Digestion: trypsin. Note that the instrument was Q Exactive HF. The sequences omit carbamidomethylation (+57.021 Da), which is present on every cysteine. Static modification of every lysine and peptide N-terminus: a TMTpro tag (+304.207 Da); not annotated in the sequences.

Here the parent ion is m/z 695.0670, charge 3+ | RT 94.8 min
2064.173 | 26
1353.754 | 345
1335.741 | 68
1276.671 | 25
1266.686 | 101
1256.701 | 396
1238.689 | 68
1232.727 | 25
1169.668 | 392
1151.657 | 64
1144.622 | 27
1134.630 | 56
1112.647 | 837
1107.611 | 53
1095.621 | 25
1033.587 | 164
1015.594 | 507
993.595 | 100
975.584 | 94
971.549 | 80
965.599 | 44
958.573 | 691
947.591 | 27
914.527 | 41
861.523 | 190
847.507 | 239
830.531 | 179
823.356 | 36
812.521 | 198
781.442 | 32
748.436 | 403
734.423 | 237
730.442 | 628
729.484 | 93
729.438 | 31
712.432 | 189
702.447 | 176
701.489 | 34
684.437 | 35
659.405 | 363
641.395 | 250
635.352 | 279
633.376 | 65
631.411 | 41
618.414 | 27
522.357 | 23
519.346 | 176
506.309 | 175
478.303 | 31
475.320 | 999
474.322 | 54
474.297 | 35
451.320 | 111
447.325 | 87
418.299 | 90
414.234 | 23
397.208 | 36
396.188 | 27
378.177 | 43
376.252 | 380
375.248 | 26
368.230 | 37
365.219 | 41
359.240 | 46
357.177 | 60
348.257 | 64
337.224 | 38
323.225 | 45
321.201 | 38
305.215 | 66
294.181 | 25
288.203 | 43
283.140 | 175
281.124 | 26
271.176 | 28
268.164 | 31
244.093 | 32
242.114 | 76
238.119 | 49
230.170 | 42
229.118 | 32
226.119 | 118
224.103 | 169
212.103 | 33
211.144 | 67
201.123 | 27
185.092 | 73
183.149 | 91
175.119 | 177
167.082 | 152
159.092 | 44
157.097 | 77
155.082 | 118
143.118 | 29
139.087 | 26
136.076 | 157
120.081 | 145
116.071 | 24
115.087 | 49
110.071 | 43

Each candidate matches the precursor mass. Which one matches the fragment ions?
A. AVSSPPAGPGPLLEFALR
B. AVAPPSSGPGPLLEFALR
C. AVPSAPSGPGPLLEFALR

AVPSAPSGPGPLLEFALR, choice C.

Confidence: 0.99
Explained peaks: 120.081 (immonium F) | 155.082 (int GP) | 157.097 (int PS-28) | 167.082 (int PS-18) | 175.119 (y1) | 183.149 (int PL-28) | 185.092 (int PS) | 211.144 (int PL) | 212.103 (int GPG) | 224.103 (int PSG-18) | 242.114 (int PSG) | 268.164 (int GPL) | 271.176 (y2-17) | 288.203 (y2) | 305.215 (cleaved tag) | 348.257 (a1) | 359.240 (y3) | 365.219 (int PGPL) | 376.252 (b1) | 396.188 (int PSGPG) | 447.325 (a2) | 475.320 (b2) | 478.303 (int PGPLL) | 506.309 (y4) | 631.411 (a4) | 635.352 (y5) | 641.395 (b4-18) | 659.405 (b4) | 702.447 (a5) | 712.432 (b5-18) | 730.442 (b5) | 748.436 (y6) | 861.523 (y7) | 914.527 (b7) | 958.573 (y8) | 971.549 (b8) | 1015.594 (y9) | 1095.621 (y10-17) | 1107.611 (b10-18) | 1112.647 (y10) | 1151.657 (y11-18) | 1169.668 (y11) | 1238.689 (y12-18) | 1256.701 (y12) | 1353.754 (y13)